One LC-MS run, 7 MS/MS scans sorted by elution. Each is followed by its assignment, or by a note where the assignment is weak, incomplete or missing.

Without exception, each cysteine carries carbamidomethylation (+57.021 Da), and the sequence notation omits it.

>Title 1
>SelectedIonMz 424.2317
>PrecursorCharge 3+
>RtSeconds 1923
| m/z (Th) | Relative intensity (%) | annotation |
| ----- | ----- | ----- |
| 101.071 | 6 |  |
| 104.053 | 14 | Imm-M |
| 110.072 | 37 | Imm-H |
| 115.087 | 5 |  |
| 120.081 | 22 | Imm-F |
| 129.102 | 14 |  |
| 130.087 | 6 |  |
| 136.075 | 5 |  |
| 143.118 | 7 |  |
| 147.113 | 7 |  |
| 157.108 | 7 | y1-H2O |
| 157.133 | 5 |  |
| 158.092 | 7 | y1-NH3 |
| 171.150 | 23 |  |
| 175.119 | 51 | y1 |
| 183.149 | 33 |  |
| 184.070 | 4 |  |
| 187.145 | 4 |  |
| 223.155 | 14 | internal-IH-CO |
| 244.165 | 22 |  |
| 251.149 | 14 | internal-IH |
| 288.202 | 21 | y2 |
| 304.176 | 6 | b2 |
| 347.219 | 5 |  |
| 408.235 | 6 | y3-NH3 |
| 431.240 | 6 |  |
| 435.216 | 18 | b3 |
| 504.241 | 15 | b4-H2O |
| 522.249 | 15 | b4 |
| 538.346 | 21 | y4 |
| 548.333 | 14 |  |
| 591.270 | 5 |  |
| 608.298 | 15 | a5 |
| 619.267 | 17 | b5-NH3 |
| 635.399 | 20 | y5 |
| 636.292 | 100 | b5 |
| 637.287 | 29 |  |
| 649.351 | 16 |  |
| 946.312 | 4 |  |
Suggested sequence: RFMSNPIHIR [99%]
Modified residues: none

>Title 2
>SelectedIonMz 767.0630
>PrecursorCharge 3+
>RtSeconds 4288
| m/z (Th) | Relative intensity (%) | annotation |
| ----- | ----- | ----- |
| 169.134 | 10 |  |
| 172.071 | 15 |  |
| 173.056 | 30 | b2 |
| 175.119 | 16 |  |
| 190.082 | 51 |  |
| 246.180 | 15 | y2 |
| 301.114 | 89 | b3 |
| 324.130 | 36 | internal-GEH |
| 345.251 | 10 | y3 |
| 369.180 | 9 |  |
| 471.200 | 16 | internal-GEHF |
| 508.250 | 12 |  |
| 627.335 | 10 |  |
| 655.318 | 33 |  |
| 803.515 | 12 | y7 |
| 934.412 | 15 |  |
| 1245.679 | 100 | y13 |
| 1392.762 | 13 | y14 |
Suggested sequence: DGQVALGEHFPGGSGSPVYVVVK [90%]
Modified residues: none

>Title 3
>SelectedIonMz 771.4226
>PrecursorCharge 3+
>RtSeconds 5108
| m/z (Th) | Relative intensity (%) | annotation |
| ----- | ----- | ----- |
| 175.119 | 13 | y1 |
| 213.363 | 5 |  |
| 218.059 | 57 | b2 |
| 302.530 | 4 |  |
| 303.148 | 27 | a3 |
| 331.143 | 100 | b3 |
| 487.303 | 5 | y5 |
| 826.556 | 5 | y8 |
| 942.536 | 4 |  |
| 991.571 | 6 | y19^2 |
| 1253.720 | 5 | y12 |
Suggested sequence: CGIVGYVGPRPSQDILLAGLAR [90%]
Modified residues: only the fixed ones; From protein: Glutamine--fructose-6-phosphate transaminase (Isomerizing) (glmS, A0ACD4B807); Residues: 2-23

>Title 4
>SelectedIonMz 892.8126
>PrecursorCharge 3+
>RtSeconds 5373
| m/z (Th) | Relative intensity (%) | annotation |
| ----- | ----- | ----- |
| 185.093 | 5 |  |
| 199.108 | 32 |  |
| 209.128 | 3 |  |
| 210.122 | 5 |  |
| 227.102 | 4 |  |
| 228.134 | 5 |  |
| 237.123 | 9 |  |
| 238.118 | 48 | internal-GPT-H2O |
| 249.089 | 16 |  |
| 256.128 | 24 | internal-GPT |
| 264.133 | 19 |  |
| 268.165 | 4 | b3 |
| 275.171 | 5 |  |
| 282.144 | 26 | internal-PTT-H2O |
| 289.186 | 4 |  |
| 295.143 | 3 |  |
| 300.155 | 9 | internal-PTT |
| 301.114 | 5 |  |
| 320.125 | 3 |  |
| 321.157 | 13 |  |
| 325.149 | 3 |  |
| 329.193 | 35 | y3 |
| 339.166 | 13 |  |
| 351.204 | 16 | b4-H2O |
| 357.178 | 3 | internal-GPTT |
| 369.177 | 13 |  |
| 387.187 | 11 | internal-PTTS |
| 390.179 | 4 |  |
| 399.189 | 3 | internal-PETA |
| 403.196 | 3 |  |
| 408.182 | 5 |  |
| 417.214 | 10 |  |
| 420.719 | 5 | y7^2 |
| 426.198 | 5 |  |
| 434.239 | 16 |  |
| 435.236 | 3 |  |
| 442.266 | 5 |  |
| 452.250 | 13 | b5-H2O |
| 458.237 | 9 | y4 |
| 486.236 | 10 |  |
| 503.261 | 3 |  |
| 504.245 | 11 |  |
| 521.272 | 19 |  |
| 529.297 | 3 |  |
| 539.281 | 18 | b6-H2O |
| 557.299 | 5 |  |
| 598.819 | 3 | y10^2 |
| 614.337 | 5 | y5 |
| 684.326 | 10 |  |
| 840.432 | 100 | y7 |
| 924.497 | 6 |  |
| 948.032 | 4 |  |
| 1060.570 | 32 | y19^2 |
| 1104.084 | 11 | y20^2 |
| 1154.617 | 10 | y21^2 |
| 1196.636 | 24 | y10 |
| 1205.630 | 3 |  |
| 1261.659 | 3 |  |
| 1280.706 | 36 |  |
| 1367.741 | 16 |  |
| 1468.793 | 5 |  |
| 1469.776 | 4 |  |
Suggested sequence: LGPTTSPETALALIDKLDPEREPGR [90%]
Modified residues: none

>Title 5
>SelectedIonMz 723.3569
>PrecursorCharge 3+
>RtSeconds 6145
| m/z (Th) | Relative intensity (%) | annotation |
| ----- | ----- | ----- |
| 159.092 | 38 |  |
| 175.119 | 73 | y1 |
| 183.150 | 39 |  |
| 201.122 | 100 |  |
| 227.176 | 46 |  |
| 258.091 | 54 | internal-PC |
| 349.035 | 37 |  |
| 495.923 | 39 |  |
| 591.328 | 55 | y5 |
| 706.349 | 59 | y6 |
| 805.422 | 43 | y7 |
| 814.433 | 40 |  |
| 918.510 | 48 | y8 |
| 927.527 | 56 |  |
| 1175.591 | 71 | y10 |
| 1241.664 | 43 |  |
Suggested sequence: VVM[Oxidation]QDFTGVPCIVDLATMR [90%]
Modified residues: oxidation on M3

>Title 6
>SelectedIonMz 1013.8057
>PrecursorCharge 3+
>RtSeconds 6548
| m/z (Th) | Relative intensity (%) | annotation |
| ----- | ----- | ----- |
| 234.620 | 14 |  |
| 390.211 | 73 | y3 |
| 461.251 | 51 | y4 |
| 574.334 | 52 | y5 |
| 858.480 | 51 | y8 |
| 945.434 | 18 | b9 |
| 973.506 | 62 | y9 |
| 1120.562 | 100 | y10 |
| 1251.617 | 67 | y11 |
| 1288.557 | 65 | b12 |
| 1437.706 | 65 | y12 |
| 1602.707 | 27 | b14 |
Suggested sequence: GTDRIEDASVEDWQWMFDANVLASQR [90%]
Modified residues: none

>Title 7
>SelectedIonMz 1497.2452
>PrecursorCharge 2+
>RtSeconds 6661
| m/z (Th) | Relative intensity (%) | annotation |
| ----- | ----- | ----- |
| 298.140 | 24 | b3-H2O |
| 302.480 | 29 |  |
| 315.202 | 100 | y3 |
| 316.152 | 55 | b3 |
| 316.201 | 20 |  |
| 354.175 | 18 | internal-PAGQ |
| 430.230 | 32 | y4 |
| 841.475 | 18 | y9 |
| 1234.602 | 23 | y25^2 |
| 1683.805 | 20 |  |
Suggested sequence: VSELPAGQGLNAASGEYVDM[Oxidation]FGAGIIDPAK [60%]

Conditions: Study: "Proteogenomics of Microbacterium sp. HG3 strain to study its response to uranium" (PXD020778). This one is from Microbacterium sp. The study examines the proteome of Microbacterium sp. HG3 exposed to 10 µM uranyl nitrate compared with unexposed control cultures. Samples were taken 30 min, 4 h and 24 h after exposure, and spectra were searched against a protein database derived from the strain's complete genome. The protease here was trypsin. The instrument used was Q Exactive HF.